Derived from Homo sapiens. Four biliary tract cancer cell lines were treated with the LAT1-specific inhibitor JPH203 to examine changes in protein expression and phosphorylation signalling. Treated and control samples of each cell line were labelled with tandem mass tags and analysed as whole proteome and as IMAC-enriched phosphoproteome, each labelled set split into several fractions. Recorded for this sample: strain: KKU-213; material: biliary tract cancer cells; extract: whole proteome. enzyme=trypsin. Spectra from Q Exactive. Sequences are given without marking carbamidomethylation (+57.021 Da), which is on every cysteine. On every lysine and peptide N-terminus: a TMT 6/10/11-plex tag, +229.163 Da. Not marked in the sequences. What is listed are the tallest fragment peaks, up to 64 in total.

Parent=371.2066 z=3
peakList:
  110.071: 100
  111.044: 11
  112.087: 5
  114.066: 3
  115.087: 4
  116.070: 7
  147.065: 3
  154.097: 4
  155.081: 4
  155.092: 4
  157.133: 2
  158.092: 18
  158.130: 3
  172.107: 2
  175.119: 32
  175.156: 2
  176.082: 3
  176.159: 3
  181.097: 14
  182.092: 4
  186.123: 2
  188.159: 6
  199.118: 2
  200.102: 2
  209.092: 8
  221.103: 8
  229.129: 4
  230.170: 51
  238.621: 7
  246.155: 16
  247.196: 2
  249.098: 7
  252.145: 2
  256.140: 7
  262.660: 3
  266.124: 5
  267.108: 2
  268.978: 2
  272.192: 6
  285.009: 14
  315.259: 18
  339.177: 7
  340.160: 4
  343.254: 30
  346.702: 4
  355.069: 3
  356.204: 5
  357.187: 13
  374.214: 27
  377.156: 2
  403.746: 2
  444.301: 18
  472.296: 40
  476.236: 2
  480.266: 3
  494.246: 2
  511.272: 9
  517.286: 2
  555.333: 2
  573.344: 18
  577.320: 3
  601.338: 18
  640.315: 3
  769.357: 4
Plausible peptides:
- LEEHQAR (prob. 99%)
Modifications: only the fixed ones
Chemical formula: C44[13C]4H79N14[15N]O15
Theoretical neutral mass: 1110.5985 Da
Observed mass: 1110.598 Da
Stretches of unproven order: none
Ions assigned:
imm. H 110.071
cleaved tag 230.170
b2 472.296
y1 175.119
b1 343.254
y3 374.214
y1-NH3 158.092
b3 601.338
a2 444.301
a3 573.344
a1 315.259
y2 246.155
y3-NH3 357.187
y4 511.272
int. EH-H2O 249.098
y4++ 256.140
int. HQ 266.124
imm. R-NH3 112.087
y3-H2O 356.204
y2-NH3 229.129
y6 769.357
y5 640.315
int. QA 200.102
int. EH 267.108
int. QA-CO 172.107
y4-NH3 494.246